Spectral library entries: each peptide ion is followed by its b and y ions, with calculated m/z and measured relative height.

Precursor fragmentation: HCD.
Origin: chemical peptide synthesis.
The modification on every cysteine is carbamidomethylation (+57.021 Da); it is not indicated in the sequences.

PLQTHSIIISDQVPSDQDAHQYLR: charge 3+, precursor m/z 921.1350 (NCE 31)
m=175.119 h=8.9 (y1)
m=211.144 h=5.7 (b2)
m=288.203 h=5.1 (y2)
m=339.203 h=7.0 (b3)
m=358.696 h=1.8 (y5++)
m=389.216 h=4.7 (b7++)
m=394.214 h=2.6 (y6++)
m=440.250 h=3.3 (b4)
m=445.758 h=14.0 (b8++)
m=451.266 h=7.5 (y3)
m=502.300 h=9.2 (b9++)
m=515.757 h=2.0 (y8++)
m=545.816 h=6.1 (b10++)
m=573.270 h=2.5 (y9++)
m=577.309 h=7.4 (b5)
m=579.325 h=12.5 (y4)
m=603.330 h=18.0 (b11++)
m=616.786 h=7.9 (y10++)
m=664.341 h=7.8 (b6)
m=665.313 h=85.7 (y11++)
m=667.359 h=14.6 (b12++)
m=714.847 h=6.1 (y12++)
m=716.384 h=8.7 (y5)
m=716.893 h=2.9 (b13++)
m=777.425 h=17.7 (b7)
m=778.876 h=1.7 (y13++)
m=787.421 h=17.4 (y6)
m=879.906 h=2.1 (y15++)
m=890.509 h=30.1 (b8)
m=902.448 h=9.5 (y7)
m=936.448 h=2.7 (y16++)
m=1003.594 h=19.3 (b9)
m=1030.506 h=9.9 (y8)
m=1090.625 h=5.2 (b10)
m=1145.533 h=5.2 (y9)
m=1205.652 h=11.2 (b11)
m=1232.565 h=7.8 (y10)
m=1329.618 h=100.0 (y11)
m=1333.711 h=16.9 (b12)
m=1428.687 h=5.2 (y12)
m=1432.779 h=12.6 (b13)

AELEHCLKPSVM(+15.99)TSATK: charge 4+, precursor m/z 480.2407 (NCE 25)
m=147.113 h=3.6 (y1)
m=201.087 h=26.7 (b2)
m=203.618 h=0.4 (y4++)
m=248.160 h=2.7 (y2)
m=254.142 h=1.0 (y5++)
m=290.640 h=0.7 (b5++)
m=314.171 h=1.3 (b3)
m=319.198 h=4.7 (y3)
m=327.660 h=2.3 (y6++)
m=370.655 h=0.1 (b6++)
m=377.194 h=0.4 (y7++)
m=406.230 h=7.3 (y4)
m=420.710 h=0.8 (y8++)
m=422.217 h=0.3 (b11+++)
m=427.197 h=0.1 (b7++)
m=443.214 h=0.5 (b4)
m=446.897 h=0.6 (y12+++)
m=469.237 h=6.6 (y9++)
m=471.228 h=5.9 (b12+++)
m=491.245 h=0.3 (b8++)
m=492.583 h=16.2 (y13+++)
m=504.911 h=0.3 (b13+++)
m=507.277 h=15.0 (y5)
m=533.284 h=2.5 (y10++)
m=533.922 h=0.1 (b14+++)
m=535.597 h=6.7 (y14+++)
m=539.771 h=0.1 (b9++)
m=573.292 h=100.0 (y15+++)
m=580.273 h=0.7 (b5)
m=583.287 h=3.0 (b10++)
m=589.826 h=1.4 (y11++)
m=591.283 h=0.4 (b16+++)
m=616.306 h=28.4 (y16+++)
m=632.821 h=10.8 (b11++)
m=654.313 h=4.2 (y6)
m=669.841 h=6.1 (y12++)
m=706.339 h=1.5 (b12++)
m=738.371 h=4.4 (y13++)
m=740.303 h=0.4 (b6)
m=753.381 h=0.3 (y7)
m=756.863 h=0.5 (b13++)
m=800.379 h=0.4 (b14++)
m=802.892 h=0.9 (y14++)
m=835.897 h=0.2 (b15++)
m=840.413 h=1.2 (y8)
m=853.387 h=1.6 (b7)
m=937.466 h=2.2 (y9)
m=981.482 h=0.3 (b8)
m=1065.561 h=0.2 (y10)

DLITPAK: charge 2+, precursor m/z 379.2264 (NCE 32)
m=147.113 h=26.0 (y1)
m=218.150 h=13.4 (y2)
m=229.118 h=19.8 (b2)
m=315.203 h=100.0 (y3)
m=416.250 h=41.5 (y4)
m=529.334 h=27.5 (y5)

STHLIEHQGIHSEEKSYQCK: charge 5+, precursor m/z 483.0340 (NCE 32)
m=147.113 h=43.1 (y1)
m=189.087 h=56.0 (b2)
m=299.636 h=8.5 (y4++)
m=307.143 h=99.5 (y2)
m=326.146 h=69.0 (b3)
m=407.200 h=24.2 (y6++)
m=409.711 h=13.5 (b7++)
m=418.551 h=15.2 (b11+++)
m=432.528 h=22.4 (y10+++)
m=435.202 h=43.8 (y3)
m=439.230 h=60.4 (b4)
m=447.562 h=6.9 (b12+++)
m=470.222 h=10.6 (y11+++)
m=471.721 h=34.7 (y7++)
m=473.741 h=23.9 (b8++)
m=489.230 h=15.7 (y12+++)
m=490.576 h=11.4 (b13+++)
m=502.251 h=56.0 (b9++)
m=533.590 h=8.7 (b14+++)
m=536.242 h=13.4 (y8++)
m=558.793 h=15.3 (b10++)
m=576.288 h=7.8 (b15+++)
m=577.602 h=44.7 (y14+++)
m=579.758 h=90.0 (y9++)
m=598.265 h=58.3 (y4)
m=620.616 h=16.1 (y15+++)
m=627.323 h=16.7 (b11++)
m=648.288 h=42.4 (y10++)
m=658.311 h=28.6 (y16+++)
m=681.357 h=25.7 (b6)
m=685.297 h=100.0 (y5)
m=696.006 h=18.9 (y17+++)
m=733.341 h=33.9 (y12++)
m=797.370 h=17.2 (y13++)
m=813.392 h=20.9 (y6)
m=942.435 h=13.0 (y7)
m=1071.478 h=8.7 (y8)
m=1158.510 h=8.7 (y9)